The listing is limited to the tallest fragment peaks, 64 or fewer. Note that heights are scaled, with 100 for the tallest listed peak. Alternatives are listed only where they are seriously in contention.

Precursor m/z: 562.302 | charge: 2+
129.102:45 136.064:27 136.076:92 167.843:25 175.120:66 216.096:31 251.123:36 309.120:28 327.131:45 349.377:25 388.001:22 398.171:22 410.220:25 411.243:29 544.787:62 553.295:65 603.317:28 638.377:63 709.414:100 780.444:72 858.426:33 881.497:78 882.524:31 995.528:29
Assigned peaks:
m/z 175.120: y1 +R
m/z 411.243: y3 +HV
m/z 638.377: y5 +NL
m/z 709.414: y6 +A
m/z 780.444: y7 +A
m/z 881.497: y8 +T
m/z 995.528: y9 +N
m/z 327.131: b3-NH3
m/z 398.171: b4-NH3
m/z 553.295: precursor-H2O^2+
m/z 216.096: int(NT)
Candidates, best first:
1. QNTAANLHVR, 99%
Formula: C46H78N18O15 | Theoretical neutral mass: 1122.5894 Da | Bonds covered: 7 of 9 | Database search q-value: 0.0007 | Measured neutral mass: 1122.589 Da | Specificity: one end was not made by the enzyme | Residues whose order the peaks leave open: N6-L7, H8-V9

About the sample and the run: The material is from Mus musculus. The sample was digested using trypsin. Instrument = Orbitrap Exploris 480; fragmentation = HCD.